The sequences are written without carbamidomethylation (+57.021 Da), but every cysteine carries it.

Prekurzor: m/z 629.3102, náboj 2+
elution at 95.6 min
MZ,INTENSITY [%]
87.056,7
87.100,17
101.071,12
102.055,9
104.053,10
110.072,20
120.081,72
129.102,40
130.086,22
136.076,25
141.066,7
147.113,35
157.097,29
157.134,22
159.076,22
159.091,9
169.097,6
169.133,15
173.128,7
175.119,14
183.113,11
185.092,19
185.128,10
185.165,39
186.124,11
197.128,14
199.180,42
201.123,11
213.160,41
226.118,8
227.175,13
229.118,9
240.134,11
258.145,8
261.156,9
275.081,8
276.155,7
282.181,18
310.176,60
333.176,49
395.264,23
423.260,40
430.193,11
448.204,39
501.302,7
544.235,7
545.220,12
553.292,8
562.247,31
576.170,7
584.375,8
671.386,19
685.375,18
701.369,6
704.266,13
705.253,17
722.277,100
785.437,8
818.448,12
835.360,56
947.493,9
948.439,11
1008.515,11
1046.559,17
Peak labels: 147.113 -> y_1 +K, 276.155 -> y_2 +E, 333.176 -> y_3 +G, 448.204 -> y_4 +D, 562.247 -> y_5 +N, 722.277 -> y_6 +C, 835.360 -> y_7 +I, 948.439 -> y_8 +L, 310.176 -> b_3 +[Gln->pyro-Glu]-QVV, 423.260 -> b_4 +L, 129.102 -> y_1-H2O, 130.086 -> y_1-NH3, 258.145 -> y_2-H2O, 430.193 -> y_4-H2O, 544.235 -> y_5-H2O, 545.220 -> y_5-NH3, 704.266 -> y_6-H2O, 705.253 -> y_6-NH3, 183.113 -> a_2, 282.181 -> a_3, 395.264 -> a_4, 199.180 -> internal LI-CO, 227.175 -> internal LI, 275.081 -> internal CN, 87.056 -> Imm-N, 101.071 -> Imm-Q, 102.055 -> Imm-E
Ranking:
#1 [Gln->pyro-Glu]-QVVLICNDGEK (high, 99%)
Modified residues: cyclisation to pyroglutamate on the N-terminus | Molecular formula: C53H88N14O19S | Mass error: -1.0 ppm | Intensity explained: 54% | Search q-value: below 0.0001 | Protein match: Probable imidazolonepropionase (amdhd1, A0A8P4KDE5) | Protein positions: 14-24 | Precursor neutral mass: 1256.606 Da
Probably co-isolated: IVVEFPQGLTR (2+, m/z 629.86): 175.119 -> y_1, 213.160 -> b_2, 671.386 -> y_6, 818.448 -> y_7, 947.493 -> y_8, 1046.559 -> y_9

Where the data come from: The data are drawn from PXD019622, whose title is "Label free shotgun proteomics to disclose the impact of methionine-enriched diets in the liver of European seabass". Sample source (organism): Dicentrarchus labrax. Sample conditions: material: liver; time: 85 days of feeding. The digesting enzyme was trypsin. Note that the instrument was Q Exactive.